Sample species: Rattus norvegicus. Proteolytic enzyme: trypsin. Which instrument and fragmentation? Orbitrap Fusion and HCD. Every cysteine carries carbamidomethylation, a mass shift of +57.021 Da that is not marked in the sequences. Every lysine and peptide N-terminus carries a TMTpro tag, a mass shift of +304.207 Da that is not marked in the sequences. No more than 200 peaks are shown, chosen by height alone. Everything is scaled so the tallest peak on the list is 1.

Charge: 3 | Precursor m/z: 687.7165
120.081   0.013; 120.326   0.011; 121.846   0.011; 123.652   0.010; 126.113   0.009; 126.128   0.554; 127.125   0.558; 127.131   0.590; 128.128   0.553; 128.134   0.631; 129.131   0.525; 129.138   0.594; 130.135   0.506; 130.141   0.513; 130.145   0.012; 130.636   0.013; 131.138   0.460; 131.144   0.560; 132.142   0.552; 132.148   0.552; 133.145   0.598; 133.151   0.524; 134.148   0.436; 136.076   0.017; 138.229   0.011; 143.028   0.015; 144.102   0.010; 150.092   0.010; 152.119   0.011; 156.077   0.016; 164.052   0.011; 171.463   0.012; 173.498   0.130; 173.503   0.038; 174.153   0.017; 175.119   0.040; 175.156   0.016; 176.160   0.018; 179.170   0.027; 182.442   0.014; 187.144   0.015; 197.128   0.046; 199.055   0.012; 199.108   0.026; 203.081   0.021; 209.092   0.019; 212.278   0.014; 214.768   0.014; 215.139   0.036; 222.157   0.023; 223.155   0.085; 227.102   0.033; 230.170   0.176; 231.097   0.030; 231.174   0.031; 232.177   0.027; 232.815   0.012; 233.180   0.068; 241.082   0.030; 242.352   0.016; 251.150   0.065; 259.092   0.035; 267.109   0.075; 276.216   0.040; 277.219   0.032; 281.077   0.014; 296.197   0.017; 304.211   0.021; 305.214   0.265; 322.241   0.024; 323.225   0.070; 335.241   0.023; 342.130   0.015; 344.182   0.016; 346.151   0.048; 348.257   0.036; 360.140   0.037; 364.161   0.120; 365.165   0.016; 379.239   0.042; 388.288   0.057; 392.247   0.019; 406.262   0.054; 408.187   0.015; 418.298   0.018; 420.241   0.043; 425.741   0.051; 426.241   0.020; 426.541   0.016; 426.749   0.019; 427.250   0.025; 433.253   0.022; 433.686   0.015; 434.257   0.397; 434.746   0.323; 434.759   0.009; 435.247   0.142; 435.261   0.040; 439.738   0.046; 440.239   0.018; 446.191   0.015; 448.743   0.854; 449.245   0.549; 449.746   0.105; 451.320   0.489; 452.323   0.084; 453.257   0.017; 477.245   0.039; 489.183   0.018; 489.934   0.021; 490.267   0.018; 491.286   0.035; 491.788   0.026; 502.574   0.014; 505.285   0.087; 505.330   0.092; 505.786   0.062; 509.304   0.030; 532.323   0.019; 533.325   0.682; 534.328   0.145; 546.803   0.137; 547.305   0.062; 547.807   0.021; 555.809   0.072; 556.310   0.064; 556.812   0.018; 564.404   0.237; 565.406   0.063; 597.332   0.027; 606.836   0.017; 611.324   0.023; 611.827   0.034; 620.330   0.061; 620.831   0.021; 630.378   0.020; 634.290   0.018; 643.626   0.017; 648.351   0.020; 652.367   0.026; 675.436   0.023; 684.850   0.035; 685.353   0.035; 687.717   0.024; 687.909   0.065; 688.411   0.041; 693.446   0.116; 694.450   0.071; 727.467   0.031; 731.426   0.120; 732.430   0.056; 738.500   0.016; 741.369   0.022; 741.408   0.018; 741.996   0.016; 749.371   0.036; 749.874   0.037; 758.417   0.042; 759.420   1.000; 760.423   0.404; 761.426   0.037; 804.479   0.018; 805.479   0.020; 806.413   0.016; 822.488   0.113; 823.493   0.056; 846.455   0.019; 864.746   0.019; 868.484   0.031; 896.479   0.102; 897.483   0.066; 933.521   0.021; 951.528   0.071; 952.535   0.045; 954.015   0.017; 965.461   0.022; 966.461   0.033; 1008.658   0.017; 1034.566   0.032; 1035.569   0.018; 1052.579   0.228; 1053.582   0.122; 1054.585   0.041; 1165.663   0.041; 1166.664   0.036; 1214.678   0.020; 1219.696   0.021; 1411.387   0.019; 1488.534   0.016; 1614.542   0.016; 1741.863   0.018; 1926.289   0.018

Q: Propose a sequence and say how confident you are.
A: EVPEHITEEELK (0.99)

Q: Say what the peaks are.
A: reporter 126.128, reporter 127.125, reporter 127.131, reporter 128.128, reporter 128.134, reporter 129.131, reporter 129.138, reporter 130.135, reporter 130.141, reporter 130.145, reporter 131.138, reporter 131.144, reporter 132.142, reporter 132.148, reporter 133.145, reporter 133.151, reporter 134.148, IT-CO internal 187.144, VP internal 197.128, PE-CO internal 199.108, PE-H2O internal 209.092, IT internal 215.139, HI-CO internal 223.155, PE internal 227.102, TE internal 231.097, EE-H2O internal 241.082, HI internal 251.150, EE internal 259.092, EH internal 267.109, intact tag 305.214, TEE-H2O internal 342.130, ITE internal 344.182, PEH-H2O internal 346.151, TEE internal 360.140, PEH internal 364.161, PEH internal isotope 365.165, a1+ 406.262, b1+ 434.257, b5-H2O++ 439.738, b5-H2O++ isotope 440.239, b5++ 448.743, b5++ isotope 449.245, b5++ 2nd isotope 449.746, y1+ 451.320, y1+ isotope 452.323, PEHI internal 477.245, TEEE internal 489.183, b6++ 505.285, a2+ 505.330, b6++ isotope 505.786, b2+ 533.325, b2+ isotope 534.328, b7-H2O++ 546.803, b7-H2O++ isotope 547.305, b7-H2O++ 2nd isotope 547.807, b7++ 555.809, b7++ isotope 556.310, b7++ 2nd isotope 556.812, y2+ 564.404, y2+ isotope 565.406, b8-H2O++ 611.324, b8-H2O++ isotope 611.827, b8++ 620.330, b8++ isotope 620.831, b3+ 630.378, y3-H2O+ 675.436, b9++ 684.850, b9++ isotope 685.353, p+++ 687.717, y3+ 693.446, y3+ isotope 694.450, a4+ 731.426, a4+ isotope 732.430, b4-H2O+ 741.408, b10++ 749.371, b10++ isotope 749.874, b4+ 759.420, b4+ isotope 760.423, b4+ 2nd isotope 761.426, y4-H2O+ 804.479, y4+ 822.488, y4+ isotope 823.493, a5+ 868.484, b5+ 896.479, b5+ isotope 897.483, y5-H2O+ 933.521, y5+ 951.528, y5+ isotope 952.535, y6-H2O+ 1034.566, y6-H2O+ isotope 1035.569, y6+ 1052.579, y6+ isotope 1053.582, y6+ 2nd isotope 1054.585, y7+ 1165.663, y7+ isotope 1166.664

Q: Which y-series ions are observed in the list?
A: y1, y2, y3, y4, y5, y6 and y7.

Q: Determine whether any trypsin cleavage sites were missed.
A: None present.

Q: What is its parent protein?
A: tRNA methyltransferase 10 homolog C (Trmt10c, Q5U2R4), residues 102 to 113.

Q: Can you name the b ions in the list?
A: b1, b2, b3, b4, b5, b6, b7, b8, b9 and b10.